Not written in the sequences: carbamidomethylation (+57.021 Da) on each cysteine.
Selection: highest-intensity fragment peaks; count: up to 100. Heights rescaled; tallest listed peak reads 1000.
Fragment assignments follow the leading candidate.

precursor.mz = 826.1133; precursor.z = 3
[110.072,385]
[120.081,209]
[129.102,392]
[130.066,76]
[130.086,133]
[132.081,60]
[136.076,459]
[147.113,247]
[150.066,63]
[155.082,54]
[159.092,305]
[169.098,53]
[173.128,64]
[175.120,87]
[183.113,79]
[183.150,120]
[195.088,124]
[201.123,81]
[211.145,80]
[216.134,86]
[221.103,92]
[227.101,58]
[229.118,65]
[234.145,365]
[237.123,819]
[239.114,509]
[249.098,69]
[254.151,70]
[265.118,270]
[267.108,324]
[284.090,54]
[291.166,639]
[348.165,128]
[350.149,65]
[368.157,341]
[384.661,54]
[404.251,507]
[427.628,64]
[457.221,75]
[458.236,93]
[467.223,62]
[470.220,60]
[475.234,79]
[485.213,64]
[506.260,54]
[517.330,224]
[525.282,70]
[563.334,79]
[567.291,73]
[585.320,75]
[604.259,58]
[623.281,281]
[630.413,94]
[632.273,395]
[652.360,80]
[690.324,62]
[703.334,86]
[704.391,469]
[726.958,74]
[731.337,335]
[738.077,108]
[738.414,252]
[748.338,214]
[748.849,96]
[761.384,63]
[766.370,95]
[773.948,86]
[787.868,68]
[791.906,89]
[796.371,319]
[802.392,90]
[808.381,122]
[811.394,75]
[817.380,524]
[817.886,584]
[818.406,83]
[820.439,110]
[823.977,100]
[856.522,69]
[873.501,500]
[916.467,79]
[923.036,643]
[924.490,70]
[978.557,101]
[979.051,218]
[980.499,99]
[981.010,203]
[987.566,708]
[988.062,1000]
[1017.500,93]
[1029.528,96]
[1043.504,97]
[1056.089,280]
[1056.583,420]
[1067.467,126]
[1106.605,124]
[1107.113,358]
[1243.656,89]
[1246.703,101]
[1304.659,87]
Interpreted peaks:
110.072	Imm-H
129.102	y1-H2O
130.086	y1-NH3
136.076	Imm-Y
147.113	y1
159.092	Imm-W
169.098	int AP
173.128	int VT-CO
183.113	int VT-H2O
201.123	int VT
216.134	y2-H2O
221.103	int TH-H2O
227.101	int PE
229.118	int EV
234.145	y2
237.123	a2
239.114	int TH
249.098	int HE-H2O
265.118	b2
267.108	int HE
291.166	y3
350.149	int WY
368.157	int THE
404.251	y4
457.221	b8-H2O(2+)
467.223	int THEV
485.213	b4-H2O
517.330	y5
630.413	y6
632.273	b5
704.391	y18(3+)
731.337	b6
738.077	y19(3+)
738.414	y19(3+) isotope
802.392	b13-NH3(2+)
820.439	prec-NH3(3+)
823.977	y14(2+)
856.522	y8
873.501	y15(2+)
923.036	y16(2+)
978.557	y17-H2O(2+)
979.051	y17-NH3(2+)
980.499	b16(2+)
987.566	y17(2+)
988.062	y17(2+) isotope
1056.089	y18(2+)
1056.583	y18(2+) isotope
1106.605	y19(2+)
1246.703	y11
Best candidate: TYTHEVVTLWYRAPEILLGSK (0.99)
Modified residues: none
Calculated mass: 2475.3162 Da
Precursor mass error: +0.8 ppm
Bond coverage: 14 of 20
Organism: Homo sapiens
Precursor neutral mass: 2475.318 Da
Order not fixed by the main ion series: T1-Y2, T8-W10, Y11-A13, P14-E15

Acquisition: Organism: Homo sapiens. Protease used: trypsin. The fragmentation method was HCD.